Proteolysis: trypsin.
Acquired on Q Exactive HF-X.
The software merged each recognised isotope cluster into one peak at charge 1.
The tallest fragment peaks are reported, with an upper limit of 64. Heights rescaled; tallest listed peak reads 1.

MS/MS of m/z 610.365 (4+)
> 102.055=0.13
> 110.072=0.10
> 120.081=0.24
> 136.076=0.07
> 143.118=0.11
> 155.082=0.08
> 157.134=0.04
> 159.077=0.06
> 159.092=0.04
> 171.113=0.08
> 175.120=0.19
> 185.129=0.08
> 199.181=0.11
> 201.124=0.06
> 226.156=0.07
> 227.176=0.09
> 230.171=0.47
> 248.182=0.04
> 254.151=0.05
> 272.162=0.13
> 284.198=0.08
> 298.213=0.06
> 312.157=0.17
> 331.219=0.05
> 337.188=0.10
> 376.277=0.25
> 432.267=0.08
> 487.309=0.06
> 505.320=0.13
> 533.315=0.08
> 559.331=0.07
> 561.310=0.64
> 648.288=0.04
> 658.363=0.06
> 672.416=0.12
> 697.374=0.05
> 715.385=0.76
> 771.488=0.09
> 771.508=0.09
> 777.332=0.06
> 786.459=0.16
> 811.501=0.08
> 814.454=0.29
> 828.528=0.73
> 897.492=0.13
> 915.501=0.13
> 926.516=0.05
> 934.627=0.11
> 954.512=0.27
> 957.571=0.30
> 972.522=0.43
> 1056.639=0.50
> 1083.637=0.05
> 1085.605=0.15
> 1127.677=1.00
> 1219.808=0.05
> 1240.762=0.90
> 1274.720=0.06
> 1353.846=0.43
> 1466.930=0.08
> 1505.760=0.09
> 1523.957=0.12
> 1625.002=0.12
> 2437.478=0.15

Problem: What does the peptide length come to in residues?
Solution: Its length is 20 residues.

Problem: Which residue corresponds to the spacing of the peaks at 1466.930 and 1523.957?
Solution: The separation is 57.027, consistent with glycine (G) at residue mass 57.021.

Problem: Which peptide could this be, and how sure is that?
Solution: (tmt)-TTEPGVTGLLLAVEGPAAK(tmt)R
ID confidence: confident, 99%

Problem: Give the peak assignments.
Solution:
1127.677	y9
1240.762	y10
715.385	b5
828.528	y6
561.310	b3
1056.639	y8
230.171	intact tag
972.522	b8
1353.846	y11
957.571	y7
814.454	b6
954.512	b8-18
175.120	y1
786.459	a6
1085.605	b9
102.055	Imm-E
897.492	b7-18
272.162	int(TGL)
915.501	b7
1625.002	y14
1523.957	y13
143.118	int(GL-28)
199.181	int(LL-28)
771.508	y5
227.176	int(LL)
432.267	b2
1466.930	y12
284.198	int(GLL)
811.501	y6-17
185.129	int(LA)
171.113	int(GL)
533.315	a3
155.082	int(PG)
658.363	b4
201.124	int(VT)
159.077	int(TG)
298.213	int(LLA)
254.151	int(PGV)
697.374	b5-18
331.219	b1
157.134	int(LA-28)